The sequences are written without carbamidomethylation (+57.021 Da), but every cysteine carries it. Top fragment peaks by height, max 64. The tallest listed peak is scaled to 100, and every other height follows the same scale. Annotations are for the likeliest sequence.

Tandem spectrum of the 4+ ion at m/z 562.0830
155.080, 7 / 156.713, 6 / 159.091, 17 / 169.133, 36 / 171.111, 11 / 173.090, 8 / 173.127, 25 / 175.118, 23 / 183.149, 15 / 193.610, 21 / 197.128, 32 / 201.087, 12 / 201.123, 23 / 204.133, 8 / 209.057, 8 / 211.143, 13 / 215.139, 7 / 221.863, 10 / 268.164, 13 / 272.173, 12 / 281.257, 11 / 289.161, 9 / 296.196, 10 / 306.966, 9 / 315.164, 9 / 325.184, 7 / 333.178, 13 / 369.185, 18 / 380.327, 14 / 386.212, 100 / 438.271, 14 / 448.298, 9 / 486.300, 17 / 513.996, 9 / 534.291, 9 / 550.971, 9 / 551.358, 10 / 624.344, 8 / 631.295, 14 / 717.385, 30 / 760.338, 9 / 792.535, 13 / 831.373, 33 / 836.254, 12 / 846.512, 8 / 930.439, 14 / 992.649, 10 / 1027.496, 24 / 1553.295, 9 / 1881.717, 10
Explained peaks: 155.08: internal PG, 169.13: b3-H2O 2+, 171.11: internal VA, 173.09: internal AE-CO, 173.13: internal IS-CO, 175.12: y1, 183.15: internal LP-CO, 193.61: y4 2+, 197.13: internal PV, 201.09: internal AE, 201.12: internal IS, 211.14: internal LP, 268.16: internal PVA, 289.16: y3, 325.18: internal PLN, 369.19: y4-NH3, 386.21: y4, 438.27: internal LPLN, 631.30: y6, 760.34: y7, 792.54: b7, 831.37: y8, 930.44: y9, 992.65: b9, 1027.50: y10
Best hit: LKLPLNLISILPVAENMPGGR (99%)
Elemental formula: C102H177N27O27S
Calculated mass: 2244.3028 Da
Explained intensity: 65%
Cleavages seen: 10 of 20
Source protein: Probable cytosol aminopeptidase (pepA, A0A0K2G6Y2)
Species: Nitrospira moscoviensis

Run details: The sample is from Nitrospira moscoviensis. Sample details: run type: fraction series; strain: M-1; genome: NZ_CP011801.1; material: cells; medium: NOB mineral salts medium with nitrite; setting: membrane bioreactor, steady state; extract: soluble protein fraction, high pH reversed-phase fractionated; fraction: high pH fraction 8. Proteins were cut into peptides with trypsin. These spectra were measured on Q Exactive.